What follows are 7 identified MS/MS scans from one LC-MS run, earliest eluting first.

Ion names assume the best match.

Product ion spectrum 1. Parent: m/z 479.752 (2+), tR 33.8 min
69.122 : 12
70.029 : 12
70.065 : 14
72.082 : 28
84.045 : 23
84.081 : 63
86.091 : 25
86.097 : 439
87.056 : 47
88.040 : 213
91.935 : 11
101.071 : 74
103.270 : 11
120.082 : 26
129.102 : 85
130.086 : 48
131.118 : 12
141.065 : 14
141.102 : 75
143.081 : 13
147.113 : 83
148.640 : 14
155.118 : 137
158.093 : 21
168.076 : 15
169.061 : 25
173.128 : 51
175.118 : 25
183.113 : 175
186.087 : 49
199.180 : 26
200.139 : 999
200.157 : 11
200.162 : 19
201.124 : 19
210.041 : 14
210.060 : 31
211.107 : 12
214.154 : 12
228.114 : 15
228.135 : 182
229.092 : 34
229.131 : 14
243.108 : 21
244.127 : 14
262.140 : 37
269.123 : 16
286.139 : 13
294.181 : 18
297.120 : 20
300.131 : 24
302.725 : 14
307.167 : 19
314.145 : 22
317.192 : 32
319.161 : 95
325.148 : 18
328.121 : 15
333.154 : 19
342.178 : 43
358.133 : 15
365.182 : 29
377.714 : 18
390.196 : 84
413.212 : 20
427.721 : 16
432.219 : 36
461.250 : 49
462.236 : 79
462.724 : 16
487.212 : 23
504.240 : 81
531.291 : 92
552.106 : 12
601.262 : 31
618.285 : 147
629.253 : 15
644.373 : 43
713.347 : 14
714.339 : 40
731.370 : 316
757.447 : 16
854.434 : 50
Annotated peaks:
200.139: a2
86.097: L/I immonium
731.370: y7
88.040: D immonium
228.135: b2
618.285: y6
319.161: y3
129.102: y1-H2O
390.196: y4
147.113: y1
504.240: y5
84.081: K-NH3 immonium
186.087: internal NA
130.086: y1-NH3
87.056: a1
342.178: internal LNN
714.339: y7-NH3
262.140: y2
229.092: internal NN
601.262: y6-NH3
300.131: internal NNA
487.212: y5-NH3
243.108: internal NAG
158.093: internal NA-CO
413.212: internal LNNA
358.133: internal NAGD
244.127: y2-H2O
211.107: b2-NH3
Suggested sequence: NILNNAGDK, 0.99
Elemental formula: C39H67N13O15
Theoretical neutral mass: 957.4880 Da
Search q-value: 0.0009
Source protein: F-ATPase gamma subunit (CELE_Y69A2AR.18, Q95XJ0)
Organism: Caenorhabditis elegans
Order not shown by the fragments: N1-I2

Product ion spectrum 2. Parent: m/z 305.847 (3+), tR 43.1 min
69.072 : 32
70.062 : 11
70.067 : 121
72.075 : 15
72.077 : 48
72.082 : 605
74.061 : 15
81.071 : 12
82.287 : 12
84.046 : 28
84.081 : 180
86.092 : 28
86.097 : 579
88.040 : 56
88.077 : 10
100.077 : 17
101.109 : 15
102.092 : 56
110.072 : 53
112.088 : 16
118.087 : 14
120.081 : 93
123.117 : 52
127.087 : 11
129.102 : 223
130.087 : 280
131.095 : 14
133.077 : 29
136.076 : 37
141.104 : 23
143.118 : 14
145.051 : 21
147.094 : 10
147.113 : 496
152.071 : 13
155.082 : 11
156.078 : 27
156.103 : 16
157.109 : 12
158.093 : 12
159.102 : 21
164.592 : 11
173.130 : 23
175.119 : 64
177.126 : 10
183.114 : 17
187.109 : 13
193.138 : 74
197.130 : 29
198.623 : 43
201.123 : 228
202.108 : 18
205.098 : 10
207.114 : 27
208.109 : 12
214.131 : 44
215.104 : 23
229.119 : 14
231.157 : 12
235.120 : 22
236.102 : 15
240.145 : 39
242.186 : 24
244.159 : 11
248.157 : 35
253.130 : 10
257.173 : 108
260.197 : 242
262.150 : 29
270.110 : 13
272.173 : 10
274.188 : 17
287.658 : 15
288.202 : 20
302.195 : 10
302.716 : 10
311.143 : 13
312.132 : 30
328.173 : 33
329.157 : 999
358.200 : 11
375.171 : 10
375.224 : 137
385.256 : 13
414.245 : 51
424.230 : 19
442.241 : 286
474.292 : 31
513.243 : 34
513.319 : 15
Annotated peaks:
329.157: b3
72.082: V immonium
86.097: L/I immonium
147.113: y1
442.241: b4
130.087: y1-NH3
260.197: y2
201.123: internal DL-CO
129.102: y1-H2O
84.081: K-NH3 immonium
375.224: y3
88.040: D immonium
414.245: a4
214.131: b2
474.292: y4
312.132: b3-NH3
262.150: b5-H2O++
156.078: b3-H2O++
242.186: y2-H2O
215.104: internal VD
424.230: b4-H2O
112.088: R-NH3 immonium
74.061: y1++
101.109: K immonium
229.119: internal DL
187.109: internal VD-CO
311.143: b3-H2O
358.200: y3-NH3
Suggested sequence: RGDLVDIK, 0.99
Elemental formula: C39H70N12O13
Theoretical neutral mass: 914.5185 Da
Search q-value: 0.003
Source protein: Large ribosomal subunit protein eL21 (rpl-21, P34334)
Organism: Caenorhabditis elegans
Order not shown by the fragments: R1-G2

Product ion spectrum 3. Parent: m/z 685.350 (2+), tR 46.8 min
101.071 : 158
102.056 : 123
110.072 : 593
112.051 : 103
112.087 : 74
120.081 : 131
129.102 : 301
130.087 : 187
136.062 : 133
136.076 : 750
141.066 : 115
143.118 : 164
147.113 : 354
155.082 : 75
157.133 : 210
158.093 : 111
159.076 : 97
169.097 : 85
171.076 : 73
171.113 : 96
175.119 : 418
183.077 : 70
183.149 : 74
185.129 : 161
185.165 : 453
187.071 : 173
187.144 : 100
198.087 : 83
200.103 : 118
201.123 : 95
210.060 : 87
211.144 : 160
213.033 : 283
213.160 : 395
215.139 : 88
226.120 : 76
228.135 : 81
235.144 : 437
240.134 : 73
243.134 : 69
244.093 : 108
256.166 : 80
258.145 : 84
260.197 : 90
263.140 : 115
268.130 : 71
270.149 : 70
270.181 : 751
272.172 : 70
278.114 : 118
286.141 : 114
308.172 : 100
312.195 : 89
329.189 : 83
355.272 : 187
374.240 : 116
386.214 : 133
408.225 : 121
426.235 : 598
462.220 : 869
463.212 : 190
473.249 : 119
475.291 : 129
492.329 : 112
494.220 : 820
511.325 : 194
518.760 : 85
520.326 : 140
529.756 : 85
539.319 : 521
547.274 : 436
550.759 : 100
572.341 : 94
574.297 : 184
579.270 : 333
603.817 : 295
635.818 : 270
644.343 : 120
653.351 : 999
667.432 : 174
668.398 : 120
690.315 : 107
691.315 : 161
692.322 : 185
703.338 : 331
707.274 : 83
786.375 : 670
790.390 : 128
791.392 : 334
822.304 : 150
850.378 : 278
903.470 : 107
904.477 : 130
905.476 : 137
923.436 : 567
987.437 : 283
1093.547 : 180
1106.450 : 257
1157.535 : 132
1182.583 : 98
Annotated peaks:
653.351: precursor-CH4SO++
462.220: y9-CH4SO++
494.220: y9++
270.181: b3
786.375: y8-CH4SO
110.072: H immonium
923.436: y9-CH4SO
185.165: a2
547.274: y11-CH4SO++
175.119: y1
213.160: b2
579.270: y11++
703.338: y7
603.817: y12-CH4SO++
987.437: y9
850.378: y8
635.818: y12++
574.297: y6
1093.547: y11-CH4SO
520.326: b5
386.214: y4
1157.535: y11
102.056: E immonium
473.249: y5
492.329: a5
158.093: y1-NH3
550.759: y10++
308.172: internal GIH
518.760: y10-CH4SO++
329.189: y3
112.087: R-NH3 immonium
Suggested sequence: VLGIHM[Oxidation]ETSGPGR, 0.99
Elemental formula: C57H96N18O19S
Theoretical neutral mass: 1368.6820 Da
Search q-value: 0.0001
Source protein: DNA replication licensing factor mcm-5 (mcm-5, Q21902)
Organism: Caenorhabditis elegans
Order not shown by the fragments: P11-G12

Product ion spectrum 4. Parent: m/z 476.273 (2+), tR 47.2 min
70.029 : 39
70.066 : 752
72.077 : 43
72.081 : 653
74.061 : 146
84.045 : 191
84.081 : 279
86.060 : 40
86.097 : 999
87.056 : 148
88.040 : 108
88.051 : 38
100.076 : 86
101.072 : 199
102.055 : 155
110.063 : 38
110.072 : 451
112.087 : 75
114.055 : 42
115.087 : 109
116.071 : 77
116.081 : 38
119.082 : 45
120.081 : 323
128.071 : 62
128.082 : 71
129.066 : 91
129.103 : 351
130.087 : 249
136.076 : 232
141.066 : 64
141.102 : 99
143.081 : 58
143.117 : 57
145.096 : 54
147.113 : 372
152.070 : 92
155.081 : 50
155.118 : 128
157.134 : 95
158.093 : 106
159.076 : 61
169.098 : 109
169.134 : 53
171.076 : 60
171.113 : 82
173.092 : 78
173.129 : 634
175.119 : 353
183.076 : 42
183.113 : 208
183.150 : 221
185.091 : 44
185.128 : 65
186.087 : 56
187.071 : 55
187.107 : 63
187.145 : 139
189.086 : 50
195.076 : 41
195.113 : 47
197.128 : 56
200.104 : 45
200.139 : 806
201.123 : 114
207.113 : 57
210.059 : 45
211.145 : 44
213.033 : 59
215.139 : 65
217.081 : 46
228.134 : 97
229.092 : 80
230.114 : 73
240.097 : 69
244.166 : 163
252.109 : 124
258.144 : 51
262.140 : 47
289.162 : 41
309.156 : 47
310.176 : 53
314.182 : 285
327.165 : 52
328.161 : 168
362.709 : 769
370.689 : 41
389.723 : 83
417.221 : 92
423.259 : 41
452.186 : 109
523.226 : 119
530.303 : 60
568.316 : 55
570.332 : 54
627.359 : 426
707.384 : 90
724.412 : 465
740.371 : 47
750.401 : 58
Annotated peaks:
86.097: L/I immonium
200.139: a2
362.709: y6++
70.066: P immonium
724.412: y6
627.359: y5
175.119: y1
314.182: y5++
101.072: Q immonium
84.045: Q-NH3 immonium
87.056: a1
158.093: y1-NH3
228.134: b2
417.221: y3
707.384: y6-NH3
112.087: R-NH3 immonium
530.303: y4
289.162: y2
Suggested sequence: NLPPIQNR, 0.99
Elemental formula: C41H70N14O12
Theoretical neutral mass: 950.5298 Da
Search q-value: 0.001
Source protein: Prolyl 4-hydroxylase subunit alpha-1 (dpy-18, Q10576)
Organism: Caenorhabditis elegans
Order not shown by the fragments: N1-L2

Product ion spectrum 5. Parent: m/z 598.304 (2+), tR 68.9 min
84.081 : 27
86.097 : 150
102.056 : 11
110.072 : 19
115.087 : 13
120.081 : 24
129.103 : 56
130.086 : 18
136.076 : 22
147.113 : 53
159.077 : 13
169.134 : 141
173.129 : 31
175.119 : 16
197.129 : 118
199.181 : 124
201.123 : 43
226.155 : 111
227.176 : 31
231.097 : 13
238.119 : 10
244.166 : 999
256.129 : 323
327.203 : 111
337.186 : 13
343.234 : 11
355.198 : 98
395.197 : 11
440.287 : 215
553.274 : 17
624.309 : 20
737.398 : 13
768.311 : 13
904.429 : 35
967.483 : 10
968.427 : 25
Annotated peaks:
86.097: L/I immonium
201.123: a2
136.076: Y immonium
624.309: y6
553.274: y5
175.119: y1
737.398: y7
102.056: a1
967.483: y9
Suggested sequence: EVTELAGYTGR, 0.90
Elemental formula: C51H82N14O19
Theoretical neutral mass: 1194.5881 Da
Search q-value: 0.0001
Source protein: ABC transporter domain-containing protein (pmp-4, O45730)
Organism: Caenorhabditis elegans
Order not shown by the fragments: E1-V2, T3-E4, G7-G10

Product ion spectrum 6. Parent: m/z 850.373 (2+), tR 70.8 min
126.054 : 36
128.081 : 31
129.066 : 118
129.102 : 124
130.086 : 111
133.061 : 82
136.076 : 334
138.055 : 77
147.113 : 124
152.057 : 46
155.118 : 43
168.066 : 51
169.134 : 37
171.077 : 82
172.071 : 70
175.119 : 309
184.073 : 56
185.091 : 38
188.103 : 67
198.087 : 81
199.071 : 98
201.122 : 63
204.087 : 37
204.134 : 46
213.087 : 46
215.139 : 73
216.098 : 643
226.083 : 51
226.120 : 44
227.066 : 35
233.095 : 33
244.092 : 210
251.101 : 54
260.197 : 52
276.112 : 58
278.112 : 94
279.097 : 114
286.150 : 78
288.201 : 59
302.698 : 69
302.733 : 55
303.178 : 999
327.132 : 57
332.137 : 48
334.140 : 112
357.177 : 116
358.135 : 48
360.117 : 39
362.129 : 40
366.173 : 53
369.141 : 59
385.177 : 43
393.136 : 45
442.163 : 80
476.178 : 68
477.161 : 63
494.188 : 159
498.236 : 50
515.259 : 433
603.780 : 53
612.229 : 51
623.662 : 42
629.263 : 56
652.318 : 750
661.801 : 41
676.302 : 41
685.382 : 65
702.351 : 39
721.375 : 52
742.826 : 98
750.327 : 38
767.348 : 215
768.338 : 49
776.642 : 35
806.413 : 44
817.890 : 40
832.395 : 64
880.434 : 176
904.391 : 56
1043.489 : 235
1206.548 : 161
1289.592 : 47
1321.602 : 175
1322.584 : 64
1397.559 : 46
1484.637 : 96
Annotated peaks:
303.178: y2
652.318: y5
216.098: b2
515.259: y4
136.076: Y immonium
175.119: y1
1043.489: y8
767.348: y6
244.092: internal DQ
880.434: y7
1206.548: y9
494.188: b4
279.097: internal YD
742.826: y11++
199.071: b2-NH3
1484.637: y11
278.112: internal NY
198.087: b2-H2O
442.163: internal YDY
286.150: y2-NH3
476.178: b4-H2O
188.103: a2
477.161: b4-NH3
327.132: internal YY
251.101: internal YD-CO
603.780: y9++
498.236: y4-NH3
213.087: internal PD
1397.559: b11
362.129: b3-NH3
750.327: y6-NH3
185.091: internal PD-CO
Suggested sequence: TNYDYYLDHPDQR, 0.99
Elemental formula: C75H102N20O26
Theoretical neutral mass: 1698.7274 Da
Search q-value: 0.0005
Source protein: DnaJ homolog dnj-2 (dnj-2, Q17433)
Organism: Caenorhabditis elegans
Order not shown by the fragments: T1-N2, Y3-D4, P10-D11

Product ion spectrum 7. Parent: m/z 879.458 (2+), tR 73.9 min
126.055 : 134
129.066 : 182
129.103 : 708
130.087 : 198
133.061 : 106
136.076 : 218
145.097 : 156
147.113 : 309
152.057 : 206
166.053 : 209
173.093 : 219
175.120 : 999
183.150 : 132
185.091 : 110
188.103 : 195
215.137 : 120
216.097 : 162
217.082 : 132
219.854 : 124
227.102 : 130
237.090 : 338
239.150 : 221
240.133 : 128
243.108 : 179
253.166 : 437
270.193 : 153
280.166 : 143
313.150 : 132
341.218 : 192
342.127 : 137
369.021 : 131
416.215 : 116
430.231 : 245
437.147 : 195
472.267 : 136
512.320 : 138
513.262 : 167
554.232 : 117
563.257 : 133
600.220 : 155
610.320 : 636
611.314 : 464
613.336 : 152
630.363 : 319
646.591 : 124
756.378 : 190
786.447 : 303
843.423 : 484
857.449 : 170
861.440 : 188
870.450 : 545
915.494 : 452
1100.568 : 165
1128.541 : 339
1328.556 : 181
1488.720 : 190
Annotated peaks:
175.120: y1
870.450: precursor-H2O++
843.423: b7
915.494: y9
253.166: b2-NH3
630.363: y6
786.447: y8
1488.720: y14
270.193: b2
613.336: y6-NH3
512.320: b4
Suggested sequence: IRLESEDEGVPSTAVR, 0.90
Elemental formula: C73H124N22O28
Theoretical neutral mass: 1756.8955 Da
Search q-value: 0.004
Source protein: Cyclin-dependent kinase 1 (cdk-1, P34556)
Organism: Caenorhabditis elegans
Order not shown by the fragments: I1-R2, L3-E4, S5-D7, G9-V10, P11-V15

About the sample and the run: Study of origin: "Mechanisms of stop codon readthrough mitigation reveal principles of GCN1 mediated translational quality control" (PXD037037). Species in the dataset: Caenorhabditis elegans and Homo sapiens. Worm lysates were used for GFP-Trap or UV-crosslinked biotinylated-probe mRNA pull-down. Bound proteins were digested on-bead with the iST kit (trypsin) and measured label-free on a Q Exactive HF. The proteins had been digested by trypsin. The peptide ions were fragmented by HCD; the mass spectrometer was Q Exactive HF.